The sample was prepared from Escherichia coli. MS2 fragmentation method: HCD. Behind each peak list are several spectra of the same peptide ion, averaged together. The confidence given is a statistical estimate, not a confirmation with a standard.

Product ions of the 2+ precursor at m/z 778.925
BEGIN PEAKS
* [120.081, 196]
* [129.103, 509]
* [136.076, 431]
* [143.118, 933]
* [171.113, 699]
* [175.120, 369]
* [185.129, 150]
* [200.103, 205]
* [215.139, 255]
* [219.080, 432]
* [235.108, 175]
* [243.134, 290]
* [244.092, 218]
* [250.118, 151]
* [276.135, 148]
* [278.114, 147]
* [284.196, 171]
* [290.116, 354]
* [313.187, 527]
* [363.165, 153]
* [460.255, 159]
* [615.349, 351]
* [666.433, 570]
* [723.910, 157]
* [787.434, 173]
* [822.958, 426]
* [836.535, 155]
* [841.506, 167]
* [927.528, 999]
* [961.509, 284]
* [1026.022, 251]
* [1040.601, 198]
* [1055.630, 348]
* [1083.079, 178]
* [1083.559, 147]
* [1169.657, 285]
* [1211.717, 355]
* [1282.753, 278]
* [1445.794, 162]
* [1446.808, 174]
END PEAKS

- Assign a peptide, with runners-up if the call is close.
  {"Q[Gln->pyro-Glu]YAGVKPEQVLVSR": 0.99}

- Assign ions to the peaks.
  136.076 -> Y immonium, 175.120 -> y1, 927.528 -> y8, 1055.630 -> y9, 1083.559 -> b10, 1211.717 -> y11, 1282.753 -> y12